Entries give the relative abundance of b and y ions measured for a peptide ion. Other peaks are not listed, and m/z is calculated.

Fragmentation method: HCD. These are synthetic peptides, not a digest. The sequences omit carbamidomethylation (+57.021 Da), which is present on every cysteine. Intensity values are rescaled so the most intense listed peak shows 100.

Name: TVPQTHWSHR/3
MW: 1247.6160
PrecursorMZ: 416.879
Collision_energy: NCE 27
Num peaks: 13
175.119 5 y1
201.123 13 b2
293.148 1 y4^2+
312.178 2 y2
361.678 1 y5^2+
399.210 7 y3
412.202 5 y6^2+
476.231 5 y7^2+
524.757 100 y8^2+
585.289 9 y4
722.348 6 y5
823.396 14 y6
951.454 2 y7

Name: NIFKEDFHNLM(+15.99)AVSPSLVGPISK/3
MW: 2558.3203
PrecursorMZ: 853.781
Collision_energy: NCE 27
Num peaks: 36
147.113 4 y1
228.134 42 b2
234.145 15 y2
375.203 18 b3
444.282 14 y4
449.274 9 y9^2+
492.790 6 y10^2+
501.303 48 y5
516.251 9 b8^2+
573.272 37 b9^2+
600.372 18 y6
629.814 23 b10^2+
632.340 6 b5
703.332 32 b11^2+
713.456 3 y7
738.851 37 b12^2+
747.367 21 b6
788.385 36 b13^2+
800.488 7 y8
831.901 27 b14^2+
833.453 29 y16^2+
894.436 7 b7
897.540 74 y9
906.987 16 y17^2+
964.501 6 y18^2+
984.572 100 y10
1029.022 9 y19^2+
1030.020 17 b18^2+
1031.495 24 b8
1058.530 5 b19^2+
1083.641 27 y11
1093.070 12 y20^2+
1154.678 23 y12
1166.604 21 y21^2+
1258.621 3 b10
1301.713 18 y13

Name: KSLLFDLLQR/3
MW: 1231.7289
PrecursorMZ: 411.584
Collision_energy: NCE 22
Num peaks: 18
175.119 6 y1
208.634 11 y3^2+
265.176 12 y4^2+
295.189 1 b5^2+
303.178 66 y2
322.690 2 y5^2+
329.218 7 b3
352.703 4 b6^2+
396.224 4 y6^2+
409.245 1 b7^2+
416.262 100 y3
442.302 52 b4
529.346 33 y4
589.371 13 b5
644.373 33 y5
704.398 73 b6
791.441 3 y6
817.482 24 b7

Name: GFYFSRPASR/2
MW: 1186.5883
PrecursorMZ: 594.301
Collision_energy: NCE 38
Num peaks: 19
175.119 75 y1
205.097 48 b2
262.151 7 y2
293.675 5 y5^2+
333.188 4 y3
337.191 8 y6^2+
368.160 44 b3
410.725 13 y7^2+
430.241 100 y4
492.257 21 y8^2+
515.229 3 b4
565.791 8 y9^2+
602.261 2 b5
673.374 6 y6
758.362 16 b6
820.442 6 y7
926.452 3 b8
983.506 5 y8
1013.484 10 b9

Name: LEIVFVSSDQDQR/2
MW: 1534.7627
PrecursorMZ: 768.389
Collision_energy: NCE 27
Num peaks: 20
175.119 4 y1
243.134 71 b2
303.178 16 y2
356.218 65 b3
418.204 3 y3
455.286 24 b4
541.249 4 y9^2+
546.263 10 y4
590.783 2 y10^2+
602.355 19 b5
647.325 2 y11^2+
661.290 10 y5
701.423 9 b6
748.322 27 y6
788.455 2 b7
835.354 100 y7
934.422 56 y8
1081.491 87 y9
1180.559 31 y10
1293.643 9 y11

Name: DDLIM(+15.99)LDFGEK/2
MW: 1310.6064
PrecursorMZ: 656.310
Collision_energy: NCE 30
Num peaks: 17
147.113 5 y1
231.061 22 b2
276.155 2 y2
298.140 4 y5^2+
333.177 11 y3
344.145 62 b3
428.199 3 y7^2+
457.229 7 b4
480.245 25 y4
484.742 15 y8^2+
541.284 4 y9^2+
595.272 20 y5
604.265 5 b5
708.356 37 y6
855.392 100 y7
968.476 41 y8
1081.560 5 y9